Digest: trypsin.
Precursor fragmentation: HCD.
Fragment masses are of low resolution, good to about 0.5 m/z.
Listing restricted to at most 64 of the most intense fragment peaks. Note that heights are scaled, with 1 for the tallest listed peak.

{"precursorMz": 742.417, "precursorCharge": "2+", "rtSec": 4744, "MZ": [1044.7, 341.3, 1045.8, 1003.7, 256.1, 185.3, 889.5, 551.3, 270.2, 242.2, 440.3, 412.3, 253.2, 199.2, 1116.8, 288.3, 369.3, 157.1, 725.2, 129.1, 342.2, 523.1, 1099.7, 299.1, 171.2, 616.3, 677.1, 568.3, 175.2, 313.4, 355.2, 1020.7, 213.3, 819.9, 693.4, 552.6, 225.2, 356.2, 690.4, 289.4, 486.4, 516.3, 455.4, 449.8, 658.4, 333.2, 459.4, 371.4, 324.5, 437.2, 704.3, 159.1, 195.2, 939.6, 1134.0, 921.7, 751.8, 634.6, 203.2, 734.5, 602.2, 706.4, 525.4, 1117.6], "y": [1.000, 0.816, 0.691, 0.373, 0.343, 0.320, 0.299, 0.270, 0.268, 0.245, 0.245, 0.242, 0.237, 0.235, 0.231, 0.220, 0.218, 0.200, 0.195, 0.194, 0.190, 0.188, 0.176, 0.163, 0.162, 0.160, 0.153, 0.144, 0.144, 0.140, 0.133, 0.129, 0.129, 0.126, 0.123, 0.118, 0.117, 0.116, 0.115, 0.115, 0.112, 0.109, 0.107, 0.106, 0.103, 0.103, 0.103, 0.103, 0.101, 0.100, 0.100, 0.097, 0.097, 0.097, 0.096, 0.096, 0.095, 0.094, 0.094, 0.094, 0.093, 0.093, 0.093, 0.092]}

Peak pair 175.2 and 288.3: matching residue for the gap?
Here the gap is 113.1, a match for leucine or isoleucine (L/I) with its residue mass of 113.1.

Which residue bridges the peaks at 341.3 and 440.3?
The peaks are 99.0 apart, matching valine (V) with residue mass 99.1.

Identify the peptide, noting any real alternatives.
VVAAVPGGGPYLDLR - near certain

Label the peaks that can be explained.
| m/z | ion |
|---|---|
| 1044.7 | y10 |
| 341.3 | b4 |
| 1045.8 | y10 13C |
| 270.2 | b3 |
| 242.2 | a3 |
| 440.3 | b5 |
| 412.3 | a5 |
| 199.2 | b2 |
| 288.3 | y2 |
| 157.1 | y1-H2O |
| 171.2 | a2 |
| 175.2 | y1 |
| 690.4 | b9-H2O |
| 516.3 | y4 |

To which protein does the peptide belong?
Uncharacterized protein (DR_0988, Q9RVN9), residues 36 to 50.

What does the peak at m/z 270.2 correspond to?
That's b3 at m/z 270.2, in other words the first 3 residues (VVA), charge 1+.